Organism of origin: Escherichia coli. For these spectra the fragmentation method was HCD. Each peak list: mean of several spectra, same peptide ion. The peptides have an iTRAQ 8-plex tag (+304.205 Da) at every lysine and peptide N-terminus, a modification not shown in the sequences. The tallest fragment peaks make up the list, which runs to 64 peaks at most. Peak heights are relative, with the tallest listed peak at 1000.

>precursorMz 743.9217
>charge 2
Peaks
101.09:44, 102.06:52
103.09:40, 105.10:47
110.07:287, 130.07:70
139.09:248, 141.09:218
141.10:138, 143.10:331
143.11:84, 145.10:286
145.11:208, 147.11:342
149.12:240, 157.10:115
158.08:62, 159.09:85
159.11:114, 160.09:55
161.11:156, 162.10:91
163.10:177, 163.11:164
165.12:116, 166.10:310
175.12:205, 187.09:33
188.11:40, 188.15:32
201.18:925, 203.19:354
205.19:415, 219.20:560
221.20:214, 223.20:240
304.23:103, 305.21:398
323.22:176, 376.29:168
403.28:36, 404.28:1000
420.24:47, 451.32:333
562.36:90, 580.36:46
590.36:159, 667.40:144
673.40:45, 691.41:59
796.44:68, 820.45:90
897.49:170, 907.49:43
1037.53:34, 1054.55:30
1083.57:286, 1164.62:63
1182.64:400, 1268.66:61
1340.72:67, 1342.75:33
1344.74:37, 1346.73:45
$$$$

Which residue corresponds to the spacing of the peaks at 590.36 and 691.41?
Gap: 101.05 | Match: threonine (T) | Residue mass: 101.05

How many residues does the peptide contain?
7 residues in total.

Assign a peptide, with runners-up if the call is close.
VWTESEK 99%

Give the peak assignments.
404.28 is b1 | 305.21 is whole tag | 451.32 is y1 | 1083.57 is y6 | 897.49 is y5 | 376.29 is a1 | 590.36 is b2 | 667.40 is y3 | 562.36 is a2 | 820.45 is b4 | 159.09 is imm W | 796.44 is y4 | 691.41 is b3 | 102.06 is imm E | 580.36 is y2 | 673.40 is b3-H2O | 907.49 is b5

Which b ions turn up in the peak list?
b1, b2, b3, b4 and b5.

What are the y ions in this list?
y1, y2, y3, y4, y5 and y6.

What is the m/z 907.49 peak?
Peak at m/z 907.49, assigned b5: the first 5 residues (VWTES), charge 1+.

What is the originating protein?
Putative monooxygenase YdhR (ydhR, P0ACX3), residues 40 to 46.